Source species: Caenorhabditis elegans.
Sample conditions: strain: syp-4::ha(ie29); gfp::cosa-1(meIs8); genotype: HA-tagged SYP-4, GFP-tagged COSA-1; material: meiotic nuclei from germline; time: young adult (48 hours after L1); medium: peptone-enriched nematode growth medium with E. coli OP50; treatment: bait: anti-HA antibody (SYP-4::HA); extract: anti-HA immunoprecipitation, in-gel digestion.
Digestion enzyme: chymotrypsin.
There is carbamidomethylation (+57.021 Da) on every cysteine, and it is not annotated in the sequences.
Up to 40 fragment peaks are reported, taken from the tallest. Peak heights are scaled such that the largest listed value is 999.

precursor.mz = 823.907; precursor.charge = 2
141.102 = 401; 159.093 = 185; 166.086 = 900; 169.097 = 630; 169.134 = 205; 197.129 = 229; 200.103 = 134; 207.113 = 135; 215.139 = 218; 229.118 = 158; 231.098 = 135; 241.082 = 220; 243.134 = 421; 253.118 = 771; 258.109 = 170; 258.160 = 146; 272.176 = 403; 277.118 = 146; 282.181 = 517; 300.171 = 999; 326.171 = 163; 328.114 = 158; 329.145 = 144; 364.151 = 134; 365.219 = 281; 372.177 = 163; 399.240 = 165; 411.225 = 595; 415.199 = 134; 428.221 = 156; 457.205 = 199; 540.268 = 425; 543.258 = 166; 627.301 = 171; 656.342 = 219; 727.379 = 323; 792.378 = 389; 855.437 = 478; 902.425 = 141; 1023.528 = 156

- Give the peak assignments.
  y1 166.086, y2 253.118, y7 792.378, b2 300.171, b3 399.240, b6 656.342, b7 727.379, b8 855.437, b10 1023.528, y3-H2O 364.151, y8-H2O 902.425, a2 272.176, int PA-CO 141.102, int PA 169.097, int AQ 200.103, int LE-CO 215.139, int VE 229.118, int LE 243.134, int EGA 258.109, int PAL 282.181, int EGAA 329.145, int LEE 372.177, int PALE 411.225, int WVE 415.199, int PALEE 540.268, int PALEES 627.301, immonium W 159.093

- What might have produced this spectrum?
  IWVEGAAQPALEESF (confident, 99%)

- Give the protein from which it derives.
  Protein disulfide-isomerase A6 homolog (pdi-6, Q11067), residues 338 to 352.